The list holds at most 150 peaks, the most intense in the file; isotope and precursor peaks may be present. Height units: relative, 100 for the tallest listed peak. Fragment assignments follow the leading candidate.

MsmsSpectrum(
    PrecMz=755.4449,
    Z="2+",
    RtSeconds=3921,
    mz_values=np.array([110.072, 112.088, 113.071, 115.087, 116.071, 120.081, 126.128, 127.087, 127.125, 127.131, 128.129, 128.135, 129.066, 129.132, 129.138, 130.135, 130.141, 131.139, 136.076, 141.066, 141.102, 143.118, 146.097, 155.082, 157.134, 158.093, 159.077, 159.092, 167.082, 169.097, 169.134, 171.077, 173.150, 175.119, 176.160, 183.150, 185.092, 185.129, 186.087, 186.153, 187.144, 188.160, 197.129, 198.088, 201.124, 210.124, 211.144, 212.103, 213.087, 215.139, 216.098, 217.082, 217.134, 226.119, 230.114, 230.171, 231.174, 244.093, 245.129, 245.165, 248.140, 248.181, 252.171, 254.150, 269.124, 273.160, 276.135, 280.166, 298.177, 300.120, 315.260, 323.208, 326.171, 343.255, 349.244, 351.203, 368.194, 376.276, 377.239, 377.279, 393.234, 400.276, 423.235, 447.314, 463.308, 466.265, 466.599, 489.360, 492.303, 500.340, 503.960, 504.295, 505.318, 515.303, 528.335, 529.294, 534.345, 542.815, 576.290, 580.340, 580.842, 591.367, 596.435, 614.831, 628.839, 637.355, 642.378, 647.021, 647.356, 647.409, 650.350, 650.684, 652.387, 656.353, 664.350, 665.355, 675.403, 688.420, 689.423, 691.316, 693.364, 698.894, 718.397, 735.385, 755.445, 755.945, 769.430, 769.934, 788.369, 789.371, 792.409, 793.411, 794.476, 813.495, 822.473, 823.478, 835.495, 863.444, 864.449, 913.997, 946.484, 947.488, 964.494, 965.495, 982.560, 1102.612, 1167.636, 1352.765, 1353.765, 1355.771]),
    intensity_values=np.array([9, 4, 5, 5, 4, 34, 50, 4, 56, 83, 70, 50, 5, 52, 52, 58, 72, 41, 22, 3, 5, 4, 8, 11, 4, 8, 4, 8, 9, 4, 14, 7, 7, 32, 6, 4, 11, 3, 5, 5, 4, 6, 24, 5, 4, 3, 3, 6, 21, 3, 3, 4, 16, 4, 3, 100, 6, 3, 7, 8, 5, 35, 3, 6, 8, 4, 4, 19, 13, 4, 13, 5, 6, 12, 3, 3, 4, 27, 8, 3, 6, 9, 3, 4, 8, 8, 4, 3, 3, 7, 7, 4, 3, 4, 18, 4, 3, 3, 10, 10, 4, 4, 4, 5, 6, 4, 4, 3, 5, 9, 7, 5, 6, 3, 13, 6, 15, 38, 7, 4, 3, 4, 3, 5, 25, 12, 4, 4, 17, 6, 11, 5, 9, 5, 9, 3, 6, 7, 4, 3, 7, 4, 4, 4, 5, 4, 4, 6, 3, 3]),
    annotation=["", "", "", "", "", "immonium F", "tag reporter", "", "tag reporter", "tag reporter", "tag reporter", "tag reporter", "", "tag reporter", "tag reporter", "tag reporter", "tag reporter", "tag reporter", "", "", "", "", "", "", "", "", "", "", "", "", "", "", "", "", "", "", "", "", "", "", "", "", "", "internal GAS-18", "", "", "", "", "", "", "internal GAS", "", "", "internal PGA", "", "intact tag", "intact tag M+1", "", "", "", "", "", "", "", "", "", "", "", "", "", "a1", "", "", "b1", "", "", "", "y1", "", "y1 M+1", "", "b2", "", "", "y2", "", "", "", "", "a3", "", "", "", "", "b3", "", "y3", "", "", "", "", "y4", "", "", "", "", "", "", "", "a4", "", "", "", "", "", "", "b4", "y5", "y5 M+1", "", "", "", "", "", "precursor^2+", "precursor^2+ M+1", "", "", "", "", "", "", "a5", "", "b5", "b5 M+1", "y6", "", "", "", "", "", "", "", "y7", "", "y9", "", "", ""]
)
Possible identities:
1. [+229.1629]-IGQFFPGASK[+229.1629] [0.99]
PTMs: a TMT 6/10/11-plex tag on the N-terminus and a TMT 6/10/11-plex tag on K10 | Calculated monoisotopic mass: 1508.8757 Da | Precursor error: -0.3 ppm | Bonds covered: 9 of 9 | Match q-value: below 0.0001 | Precursor neutral mass: 1508.875 Da

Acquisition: Source organism: Synechococcus elongatus PCC 7942 = FACHB-805. Conditions of this sample: strain: PCC 7942. The proteins had been digested by trypsin. Instrument: Q Exactive HF.